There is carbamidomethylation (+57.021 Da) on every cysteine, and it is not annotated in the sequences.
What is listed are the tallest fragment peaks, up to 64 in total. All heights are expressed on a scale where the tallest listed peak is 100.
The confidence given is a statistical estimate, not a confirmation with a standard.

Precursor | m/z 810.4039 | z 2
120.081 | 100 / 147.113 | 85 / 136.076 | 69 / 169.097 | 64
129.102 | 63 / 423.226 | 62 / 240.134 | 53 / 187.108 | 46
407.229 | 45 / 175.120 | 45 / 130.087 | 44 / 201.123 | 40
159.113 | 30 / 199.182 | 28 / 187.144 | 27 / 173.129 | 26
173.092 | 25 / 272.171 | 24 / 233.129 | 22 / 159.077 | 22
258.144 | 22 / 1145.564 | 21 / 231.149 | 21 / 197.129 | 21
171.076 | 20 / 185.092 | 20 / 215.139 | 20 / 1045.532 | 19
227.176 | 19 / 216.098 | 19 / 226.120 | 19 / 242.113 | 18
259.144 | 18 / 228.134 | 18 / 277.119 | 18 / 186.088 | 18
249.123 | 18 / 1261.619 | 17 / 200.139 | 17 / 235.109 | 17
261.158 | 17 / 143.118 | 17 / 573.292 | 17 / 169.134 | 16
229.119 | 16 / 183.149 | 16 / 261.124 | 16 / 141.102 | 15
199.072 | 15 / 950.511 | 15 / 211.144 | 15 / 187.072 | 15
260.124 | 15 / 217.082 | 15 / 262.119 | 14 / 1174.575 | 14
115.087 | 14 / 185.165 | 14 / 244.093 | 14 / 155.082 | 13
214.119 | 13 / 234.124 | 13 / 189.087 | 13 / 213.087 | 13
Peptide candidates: {"VSATSEFFQSLP[+15.9949]YK": "likely"}
Assignments: 120.081 [imm F]; 147.113 [y_1]; 136.076 [imm Y]; 169.097 [b_2-H2O]; 129.102 [y_1-H2O]; 423.226 [y_3]; 240.134 [b_3-H2O]; 187.108 [b_2]; 130.087 [y_1-NH3]; 159.113 [a_2]; 258.144 [b_3]; 1045.532 [y_8]; 242.113 [internal-SAT-H2O]; 1261.619 [y_10]; 260.124 [internal-SAT]; 1174.575 [y_9]

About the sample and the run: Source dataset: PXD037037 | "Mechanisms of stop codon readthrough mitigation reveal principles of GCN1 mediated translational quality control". Species in the dataset: Caenorhabditis elegans and Homo sapiens. The digestion used trypsin. MS instrument: Q Exactive HF | fragmentation: HCD.